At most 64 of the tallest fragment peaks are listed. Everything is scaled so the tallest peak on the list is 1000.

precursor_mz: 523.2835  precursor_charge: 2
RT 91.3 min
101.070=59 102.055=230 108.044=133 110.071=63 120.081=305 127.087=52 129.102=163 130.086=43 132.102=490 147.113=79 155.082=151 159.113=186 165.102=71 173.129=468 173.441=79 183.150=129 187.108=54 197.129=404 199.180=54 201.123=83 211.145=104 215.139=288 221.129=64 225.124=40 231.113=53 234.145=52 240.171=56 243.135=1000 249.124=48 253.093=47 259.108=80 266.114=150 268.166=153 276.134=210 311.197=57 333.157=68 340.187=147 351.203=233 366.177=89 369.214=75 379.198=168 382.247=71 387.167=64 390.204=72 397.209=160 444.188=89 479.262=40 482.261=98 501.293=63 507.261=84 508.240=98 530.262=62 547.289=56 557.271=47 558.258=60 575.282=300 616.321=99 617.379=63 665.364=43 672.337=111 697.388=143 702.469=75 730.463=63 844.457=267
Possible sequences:
- LEFQGPLEI, probability 0.99
Share of listed intensity explained: 41%
Backbone bonds with an ion: 5 of 8
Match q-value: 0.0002
Protein: Vacuolar protein sorting-associated protein 37C (VPS37C, A5D8V6)
Position in protein: 54-62
Neutral mass: 1044.552 Da
Residues whose order the peaks leave open: L1-E2, Q4-G5, L7-E8
Fragment ions: [(132.102, "y1"), (243.135, "b2"), (390.204, "b3"), (575.282, "b5"), (672.337, "b6"), (225.124, "b2-18"), (557.271, "b5-18"), (558.258, "b5-17"), (215.139, "a2"), (547.289, "a5"), (268.166, "int GPL"), (333.157, "int FQG"), (340.187, "int PLE"), (397.209, "int GPLE"), (101.070, "immonium Q"), (102.055, "immonium E"), (120.081, "immonium F")]

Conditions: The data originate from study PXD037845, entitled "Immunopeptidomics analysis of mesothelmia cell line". The sample originates from Homo sapiens. Protease digestion: not performed. Spectra were acquired on Orbitrap Fusion.